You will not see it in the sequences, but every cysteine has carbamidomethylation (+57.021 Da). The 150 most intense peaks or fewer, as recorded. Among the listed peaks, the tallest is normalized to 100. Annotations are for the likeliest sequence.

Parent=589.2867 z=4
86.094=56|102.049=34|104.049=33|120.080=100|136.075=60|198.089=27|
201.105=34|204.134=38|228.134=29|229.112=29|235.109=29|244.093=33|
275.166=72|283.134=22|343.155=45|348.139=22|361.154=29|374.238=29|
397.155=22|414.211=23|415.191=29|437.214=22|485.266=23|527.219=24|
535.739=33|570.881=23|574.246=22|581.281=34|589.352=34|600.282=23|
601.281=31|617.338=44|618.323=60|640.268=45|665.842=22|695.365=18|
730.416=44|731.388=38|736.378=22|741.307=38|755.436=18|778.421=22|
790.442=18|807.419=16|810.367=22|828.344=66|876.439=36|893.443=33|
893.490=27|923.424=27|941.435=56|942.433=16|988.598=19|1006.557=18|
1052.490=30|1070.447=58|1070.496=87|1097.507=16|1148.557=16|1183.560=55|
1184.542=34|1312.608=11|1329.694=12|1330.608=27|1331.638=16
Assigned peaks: 204.134 (y2), 275.166 (y3), 374.238 (y4), 730.416 (y7), 893.490 (y8), 807.419 (y14(2+)), 640.268 (b6), 741.307 (b7), 828.344 (b8), 941.435 (b9), 1070.496 (b10), 535.739 (b10(2+)), 1183.560 (b11), 1330.608 (b12), 485.266 (y5-H2O), 876.439 (y8-NH3), 923.424 (b9-H2O), 527.219 (b10-NH3(2+)), 1312.608 (b12-H2O), 228.134 (LN internal), 244.093 (NE internal), 86.094 (immonium L/I), 120.080 (immonium F), 136.075 (immonium Y), 942.433 (b9 isotope)
Proposed sequence: DGTTHQTSLELFMYLNEVAGK 99%
PTMs: none
Formula: C103H160N26O35S
Share of listed intensity explained: 49%
Bond coverage: 12 of 20
Species: Homo sapiens

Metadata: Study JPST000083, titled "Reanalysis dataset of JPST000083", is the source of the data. The sample is from Homo sapiens. Recorded for this sample: strain: 414C2 induced pluripotent stem cell line; material: cells. The protease used was trypsin. Spectra from TripleTOF 5600.